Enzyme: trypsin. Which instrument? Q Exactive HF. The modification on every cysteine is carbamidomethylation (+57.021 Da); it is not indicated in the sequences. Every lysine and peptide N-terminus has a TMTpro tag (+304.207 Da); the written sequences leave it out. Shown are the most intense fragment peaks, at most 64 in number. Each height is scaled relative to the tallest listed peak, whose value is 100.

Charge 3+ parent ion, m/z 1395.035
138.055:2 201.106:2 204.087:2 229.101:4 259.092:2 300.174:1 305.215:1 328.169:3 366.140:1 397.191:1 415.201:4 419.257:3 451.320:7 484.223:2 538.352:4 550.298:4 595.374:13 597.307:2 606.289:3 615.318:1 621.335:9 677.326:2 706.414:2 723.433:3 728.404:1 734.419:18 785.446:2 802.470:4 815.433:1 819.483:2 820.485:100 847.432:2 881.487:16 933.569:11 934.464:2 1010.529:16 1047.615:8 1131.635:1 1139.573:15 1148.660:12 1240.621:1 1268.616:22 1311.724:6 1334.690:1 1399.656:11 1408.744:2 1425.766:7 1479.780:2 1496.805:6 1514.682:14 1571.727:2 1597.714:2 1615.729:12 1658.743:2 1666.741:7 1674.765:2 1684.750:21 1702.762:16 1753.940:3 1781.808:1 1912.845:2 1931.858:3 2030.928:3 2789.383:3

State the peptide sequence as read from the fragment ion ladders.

Precursor: m/z 1395.035; charge: 3+; neutral mass: 4182.083 Da.

y series, C-terminal end first, starting from the mass of water plus a proton (19.018):
y1 451.320: +432.302 = K(+304.21)
y2 538.352: +87.032 = S
y3 595.374: +57.022 = G
y4 723.433: +128.059 = Q
y5 820.485: +97.052 = P
y6 933.569: +113.084 = L/I
y7 1047.615: +114.046 = N
y8 1148.660: +101.045 = T
y9 1311.724: +163.064 = Y
y10 1425.766: +114.042 = N
y11 1496.805: +71.039 = A
y 1753.940: +257.135 = a gap that fits A + W, or R + T (order open)
Taking the last y ion from MH+ leaves 2429.15 = a gap, not read here

b ladder as read from the N-terminus, with a proton (1.007) as the base:
b1 419.257: +418.250 = N with the terminal +304.21
b2 550.298: +131.041 = M
b3 621.335: +71.037 = A
b4 734.419: +113.084 = L/I
b5 881.487: +147.068 = F
b6 1010.529: +129.042 = E
b7 1139.573: +129.044 = E
b8 1268.616: +129.043 = E
b9 1399.656: +131.040 = M
b10 1514.682: +115.026 = D
b11 1615.729: +101.047 = T
b12 1702.762: +87.033 = S

Joining the ladders at b 1702.762 and y 1753.940: 727.40 = a gap, not read here

Putting the steps together: NMALFEEEMDTS[gap 727.40][gap 257.135]ANYTNLPQGSK. This is not a full sequence. L = Leu or Ile.

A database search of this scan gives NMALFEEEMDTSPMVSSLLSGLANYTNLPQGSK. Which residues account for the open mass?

727.40 Da is PMVSSLL, whose residues add up to 727.394.
257.135 Da is SGL, whose residues add up to 257.138.
Peptide mass: 4182.082 Da (calculated).

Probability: 0.99
Fragment matches: 451.320: y1 +K, 538.352: y2 +S, 595.374: y3 +G, 723.433: y4 +Q, 820.485: y5 +P, 933.569: y6 +L, 1047.615: y7 +N, 1148.660: y8 +T, 1311.724: y9 +Y, 1425.766: y10 +N, 1496.805: y11 +A, 1753.940: y14 +SGL, 419.257: b1 +N, 550.298: b2 +M, 621.335: b3 +A, 734.419: b4 +L, 881.487: b5 +F, 1010.529: b6 +E, 1139.573: b7 +E, 1268.616: b8 +E, 1399.656: b9 +M, 1514.682: b10 +D, 1615.729: b11 +T, 1702.762: b12 +S, 802.470: y5-H2O, 1131.635: y8-NH3, 1408.744: y10-NH3, 1479.780: y11-NH3, 1597.714: b11-H2O, 1684.750: b12-H2O, 1781.808: b13-H2O, 1912.845: b14-H2O, 1240.621: a8, 1674.765: a12, 201.106: PM-CO internal, 229.101: PM internal, 259.092: EE internal, 328.169: PMV internal, 415.201: SPMV internal, 615.318: PMVSSL internal, 305.215: cleaved tag